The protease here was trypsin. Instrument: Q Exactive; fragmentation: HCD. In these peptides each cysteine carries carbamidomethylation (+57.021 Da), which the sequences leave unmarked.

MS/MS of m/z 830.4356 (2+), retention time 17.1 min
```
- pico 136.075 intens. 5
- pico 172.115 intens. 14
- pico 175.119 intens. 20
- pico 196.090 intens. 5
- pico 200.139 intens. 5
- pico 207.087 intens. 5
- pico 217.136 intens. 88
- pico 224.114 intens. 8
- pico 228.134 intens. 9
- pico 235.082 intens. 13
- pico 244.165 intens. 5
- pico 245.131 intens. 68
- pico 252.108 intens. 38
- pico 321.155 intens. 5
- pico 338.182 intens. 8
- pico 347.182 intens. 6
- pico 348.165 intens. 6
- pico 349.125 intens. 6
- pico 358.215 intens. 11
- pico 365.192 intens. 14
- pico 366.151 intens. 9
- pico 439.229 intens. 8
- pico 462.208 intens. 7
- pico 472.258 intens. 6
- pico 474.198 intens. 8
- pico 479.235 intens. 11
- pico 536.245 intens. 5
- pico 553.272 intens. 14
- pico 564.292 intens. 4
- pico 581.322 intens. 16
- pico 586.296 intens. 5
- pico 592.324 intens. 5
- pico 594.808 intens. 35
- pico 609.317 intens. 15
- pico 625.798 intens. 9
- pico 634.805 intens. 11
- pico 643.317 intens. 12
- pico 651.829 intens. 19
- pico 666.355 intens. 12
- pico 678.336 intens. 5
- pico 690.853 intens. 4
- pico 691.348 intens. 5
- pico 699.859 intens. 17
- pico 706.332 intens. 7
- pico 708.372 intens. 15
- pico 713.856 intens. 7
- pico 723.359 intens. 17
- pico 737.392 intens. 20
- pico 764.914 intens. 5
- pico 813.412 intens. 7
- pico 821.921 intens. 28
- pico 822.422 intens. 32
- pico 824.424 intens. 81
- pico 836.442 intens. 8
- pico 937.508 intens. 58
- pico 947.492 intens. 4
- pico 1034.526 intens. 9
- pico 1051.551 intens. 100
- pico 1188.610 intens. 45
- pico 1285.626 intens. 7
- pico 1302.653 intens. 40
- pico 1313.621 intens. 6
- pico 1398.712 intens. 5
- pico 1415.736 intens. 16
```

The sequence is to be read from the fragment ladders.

The precursor has m/z 830.4356 and charge 2+, which gives a neutral mass of 1658.857 Da.

Reading from the C-terminal end, the y series starts at water plus a proton (19.018):
y1 175.119: +156.101 = R
y2 338.182: +163.063 = Y
y3 439.229: +101.047 = T
y4 553.272: +114.043 = N
y5 666.355: +113.083 = L/I
y6 737.392: +71.037 = A
y7 824.424: +87.032 = S
y8 937.508: +113.084 = L/I
y9 1051.551: +114.043 = N
y10 1188.610: +137.059 = H
y11 1302.653: +114.043 = N
y12 1415.736: +113.083 = L/I
The last y ion falls 244.13 short of MH+, which corresponds to possibly F + P, or L/I + M

We read the b series from the N-terminus, starting from a proton (1.007):
b2 245.131: +244.124 = possibly F + P, or L/I + M
b3 358.215: +113.084 = L/I
b4 472.258: +114.043 = N
b5 609.317: +137.059 = H
b6 723.359: +114.042 = N
b7 836.442: +113.083 = L/I

These steps get as far as [244.124]LNHNLSALNTYR, leaving the gaps open. Mass does not tell L from I, so L stands for either.

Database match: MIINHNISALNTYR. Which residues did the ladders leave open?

244.124 Da is MI, whose residues add up to 244.125.
The peptide's calculated mass is 1658.856 Da.

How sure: 0.99
Identified fragments: y1 175.12; y2 338.18; y3 439.23; y4 553.27; y5 666.36; y6 737.39; y7 824.42; y8 937.51; y9 1051.55; y10 1188.61; y10++ 594.81; y11 1302.65; y11++ 651.83; y12 1415.74; y12++ 708.37; y13++ 764.91; b2 245.13; b3 358.22; b4 472.26; b5 609.32; b6 723.36; b7 836.44; y2-NH3 321.16; y4-NH3 536.25; y9-NH3 1034.53; y10-NH3++ 586.30; y11-NH3 1285.63; y11-NH3++ 643.32; y12-NH3 1398.71; y12-NH3++ 699.86; b6-NH3 706.33; a2 217.14; a5 581.32; prec-NH3++ 821.92; IN-CO internal 200.14; NH-CO internal 224.11; IN internal 228.13; NH internal 252.11; INH internal 365.19; NHN internal 366.15; INHN internal 479.24; Y immonium 136.08; prec-NH3++ M+1 822.42